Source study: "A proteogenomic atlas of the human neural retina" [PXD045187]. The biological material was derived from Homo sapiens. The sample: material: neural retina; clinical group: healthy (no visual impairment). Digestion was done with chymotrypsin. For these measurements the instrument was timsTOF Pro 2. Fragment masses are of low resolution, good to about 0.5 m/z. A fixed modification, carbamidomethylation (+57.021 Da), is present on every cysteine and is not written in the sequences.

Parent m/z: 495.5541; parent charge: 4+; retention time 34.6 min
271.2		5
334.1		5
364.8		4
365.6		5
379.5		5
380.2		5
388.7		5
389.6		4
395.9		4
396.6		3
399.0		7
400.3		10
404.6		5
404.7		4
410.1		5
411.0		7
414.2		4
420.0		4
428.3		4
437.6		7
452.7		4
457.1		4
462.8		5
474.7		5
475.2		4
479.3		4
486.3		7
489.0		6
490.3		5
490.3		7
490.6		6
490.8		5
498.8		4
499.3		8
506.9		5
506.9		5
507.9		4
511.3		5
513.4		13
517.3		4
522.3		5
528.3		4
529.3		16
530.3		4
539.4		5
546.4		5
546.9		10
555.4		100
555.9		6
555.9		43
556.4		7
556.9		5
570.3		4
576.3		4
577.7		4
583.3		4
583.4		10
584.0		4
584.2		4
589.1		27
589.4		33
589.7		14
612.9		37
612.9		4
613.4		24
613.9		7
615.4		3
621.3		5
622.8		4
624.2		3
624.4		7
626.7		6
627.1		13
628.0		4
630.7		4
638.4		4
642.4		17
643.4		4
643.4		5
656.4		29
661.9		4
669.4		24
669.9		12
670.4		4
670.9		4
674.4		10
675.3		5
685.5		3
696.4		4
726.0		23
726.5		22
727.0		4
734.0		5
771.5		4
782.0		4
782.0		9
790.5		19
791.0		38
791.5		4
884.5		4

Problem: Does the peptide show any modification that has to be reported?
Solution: No reportable modification.

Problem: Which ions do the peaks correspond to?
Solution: 685.5: y5, 555.4: y9^2, 612.9: y10^2, 669.4: y11^2, 790.5: y13^2, 589.4: y15^3, 627.1: y16^3, 400.3: b4, 642.4: b6, 529.3: y4 or b5, 726.0: b13^2 or y12^2, 643.4: b6+i

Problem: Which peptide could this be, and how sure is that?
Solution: TIGKEIIDPVLDRIRKL (confidence 0.99)

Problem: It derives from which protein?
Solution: Tubulin alpha-4A chain (TUBA4A, P68366), residues 109 to 125.